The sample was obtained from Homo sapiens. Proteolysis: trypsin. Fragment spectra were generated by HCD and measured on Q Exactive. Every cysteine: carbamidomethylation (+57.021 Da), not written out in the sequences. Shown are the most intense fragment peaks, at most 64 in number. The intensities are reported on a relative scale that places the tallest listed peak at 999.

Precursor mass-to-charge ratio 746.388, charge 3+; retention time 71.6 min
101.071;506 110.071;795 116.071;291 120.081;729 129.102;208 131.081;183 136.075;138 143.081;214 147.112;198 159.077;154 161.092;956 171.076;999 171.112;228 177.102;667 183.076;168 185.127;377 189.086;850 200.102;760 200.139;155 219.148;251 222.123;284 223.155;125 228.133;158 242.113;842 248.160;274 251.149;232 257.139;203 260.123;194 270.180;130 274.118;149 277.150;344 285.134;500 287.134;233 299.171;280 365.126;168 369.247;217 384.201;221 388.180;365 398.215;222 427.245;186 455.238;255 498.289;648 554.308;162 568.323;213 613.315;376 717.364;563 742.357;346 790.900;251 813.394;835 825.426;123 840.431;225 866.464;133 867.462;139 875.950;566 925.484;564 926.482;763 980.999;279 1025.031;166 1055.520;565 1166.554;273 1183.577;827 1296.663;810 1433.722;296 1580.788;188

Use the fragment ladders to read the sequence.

The precursor, m/z 746.388 with charge state 3+, has neutral mass 2236.142 Da.

We read the y series from the C-terminus, starting from water plus a proton (19.018):
y1 185.127: +166.109 = R(+10.01)
y3 369.247: +184.120 = a gap (could be A + L/I, in either order)
y4 498.289: +129.042 = E
y5 613.315: +115.026 = D
y6 742.357: +129.042 = E
y7 813.394: +71.037 = A
y8 926.482: +113.088 = L/I
y9 1055.520: +129.038 = E
y10 1183.577: +128.057 = Q
y11 1296.663: +113.086 = L/I
y12 1433.722: +137.059 = H
y13 1580.788: +147.066 = F
Last y ion to MH+: 656.36 = unidentified residues

From the N-terminus, the b series, with one proton (1.007) as its origin:
b2 189.086: +188.079 = a gap (could be G + M, or S + T, in either order)
b3 260.123: +71.037 = A
b4 388.180: +128.057 = Q

Across the two ladders, b 388.180 to the complement of y 1580.788: 269.19 = a gap (could be L/I + R, in either order)

The steps fix {188.079}AQ{269.19}FHLQELAEDE{184.120}R(+10), where a mass stands for residues that they leave open. Any L could be I.

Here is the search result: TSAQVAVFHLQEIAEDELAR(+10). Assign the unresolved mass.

TS accounts for the 188.079 gap (calc. 188.080).
VAV accounts for the 269.19 gap (calc. 269.174).
LA accounts for the 184.120 gap (calc. 184.121).
Whole peptide: calculated 2236.136 Da, measured 2236.142.

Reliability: 0.99
Annotation:
101.071	Q immonium
110.071	H immonium
120.081	F immonium
131.081	int(SA-CO)
159.077	int(SA)
161.092	a2
171.076	b2-H2O
171.112	int(VA)
185.127	y1
189.086	b2
200.102	int(AQ)
200.139	int(QV-CO)
223.155	int(HL-CO)
228.133	int(QV)
242.113	b3-H2O
251.149	int(HL)
257.139	int(FH-CO)
260.123	b3
270.180	int(VAV)
285.134	int(FH)
287.134	int(SAQ)
299.171	int(AQV)
369.247	y3
384.201	int(VFH)
388.180	b4
398.215	int(FHL)
455.238	int(AVFH)
498.289	y4
613.315	y5
717.364	y12^2
742.357	y6
790.900	y13^2
813.394	y7
840.431	y14^2
875.950	y15^2
925.484	y16^2
926.482	y8
980.999	y17-NH3^2
1025.031	y18^2
1055.520	y9
1166.554	y10-NH3
1183.577	y10
1296.663	y11
1433.722	y12
1580.788	y13